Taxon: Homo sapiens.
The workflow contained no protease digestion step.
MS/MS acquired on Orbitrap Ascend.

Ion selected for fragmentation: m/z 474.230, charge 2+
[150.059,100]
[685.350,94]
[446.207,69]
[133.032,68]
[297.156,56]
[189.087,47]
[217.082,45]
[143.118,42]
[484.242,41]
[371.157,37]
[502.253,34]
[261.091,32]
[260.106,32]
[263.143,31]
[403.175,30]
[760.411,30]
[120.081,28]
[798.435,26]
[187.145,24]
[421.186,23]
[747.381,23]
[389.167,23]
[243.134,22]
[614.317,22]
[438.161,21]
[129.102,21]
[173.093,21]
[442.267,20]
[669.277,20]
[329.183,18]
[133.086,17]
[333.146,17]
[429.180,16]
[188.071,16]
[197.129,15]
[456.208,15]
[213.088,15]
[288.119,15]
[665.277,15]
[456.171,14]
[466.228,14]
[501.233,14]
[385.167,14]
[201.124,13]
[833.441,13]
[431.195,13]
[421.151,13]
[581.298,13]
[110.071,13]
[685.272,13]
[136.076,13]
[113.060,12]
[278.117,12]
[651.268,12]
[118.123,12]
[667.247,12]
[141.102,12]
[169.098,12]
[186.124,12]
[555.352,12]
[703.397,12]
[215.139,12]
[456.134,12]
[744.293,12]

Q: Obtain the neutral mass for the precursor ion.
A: 946.445 Da, calculated as (m/z − 1.00728) × 2.

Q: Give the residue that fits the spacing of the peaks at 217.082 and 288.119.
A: The interval measures 71.037 and matches alanine (A), residue mass 71.037.

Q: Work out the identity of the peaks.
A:
y1	150.059
a2	189.087
b2	217.082
y2-H2O	260.106
y2-NH3	261.091
y2	278.117
b3	288.119
internal PAQ	297.156
b4-H2O	371.157
b4	389.167
y4-NH3	429.180
y4	446.207
b5-H2O	484.242
b5	502.253
b6-H2O	581.298

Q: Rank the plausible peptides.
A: SEATLPAQM
How sure: confident